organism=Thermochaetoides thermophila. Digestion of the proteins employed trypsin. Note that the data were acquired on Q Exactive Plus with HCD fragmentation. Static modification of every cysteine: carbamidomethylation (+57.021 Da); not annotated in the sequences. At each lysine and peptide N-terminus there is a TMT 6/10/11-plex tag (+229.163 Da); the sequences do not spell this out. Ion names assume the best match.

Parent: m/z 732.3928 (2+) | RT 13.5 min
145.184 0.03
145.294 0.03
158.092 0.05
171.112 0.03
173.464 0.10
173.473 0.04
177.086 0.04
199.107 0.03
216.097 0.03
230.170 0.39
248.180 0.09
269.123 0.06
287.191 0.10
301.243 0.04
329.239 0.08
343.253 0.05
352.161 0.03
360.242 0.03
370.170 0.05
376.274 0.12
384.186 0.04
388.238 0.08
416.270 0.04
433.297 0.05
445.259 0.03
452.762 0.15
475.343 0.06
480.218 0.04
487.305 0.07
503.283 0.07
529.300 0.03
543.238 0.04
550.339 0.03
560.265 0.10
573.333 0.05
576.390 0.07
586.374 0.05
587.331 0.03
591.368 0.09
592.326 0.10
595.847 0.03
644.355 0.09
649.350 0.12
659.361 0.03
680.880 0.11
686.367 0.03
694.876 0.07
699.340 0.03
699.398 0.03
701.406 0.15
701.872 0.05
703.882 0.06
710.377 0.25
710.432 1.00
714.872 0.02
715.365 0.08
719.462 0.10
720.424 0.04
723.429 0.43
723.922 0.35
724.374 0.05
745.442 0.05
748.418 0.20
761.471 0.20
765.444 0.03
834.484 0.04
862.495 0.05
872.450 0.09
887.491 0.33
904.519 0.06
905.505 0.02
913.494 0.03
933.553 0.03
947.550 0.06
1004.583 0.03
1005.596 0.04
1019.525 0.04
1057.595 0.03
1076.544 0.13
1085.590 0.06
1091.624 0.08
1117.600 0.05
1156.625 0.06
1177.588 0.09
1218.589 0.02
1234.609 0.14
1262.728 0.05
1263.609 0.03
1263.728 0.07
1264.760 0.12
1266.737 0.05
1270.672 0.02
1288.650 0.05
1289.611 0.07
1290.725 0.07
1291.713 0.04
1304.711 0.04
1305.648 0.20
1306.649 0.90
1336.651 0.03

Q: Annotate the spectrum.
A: 177.09 y2 +TG, 560.27 y6, 872.45 y9 +GVR, 1019.53 y10 +F, 1076.54 y11 +G, 1177.59 y12 +T, 287.19 b1 +G, 388.24 b2 +T, 445.26 b3 +G, 592.33 b4 +F, 649.35 b5 +G, 748.42 b6 +V, 904.52 b7 +R, 452.76 b7²⁺, 587.33 b10²⁺ +PTA, 644.36 b11²⁺ +N, 694.88 b12²⁺ +T, 543.24 y6-NH3, 699.34 y7-NH3, 887.49 b7-NH3, 1085.59 b9-NH3, 1156.63 b10-NH3, 1270.67 b11-NH3, 686.37 b12-NH3²⁺, 360.24 a2, 720.42 a6, 384.19 int PTAN, 230.17 cleaved tag

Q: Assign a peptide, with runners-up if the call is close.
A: GTGFGVRPTANTG
Confidence: 0.99

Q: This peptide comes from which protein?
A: Glucanase (CTHT_0050750, G0SD43, Chaetomium thermophilum), residues 402 to 414.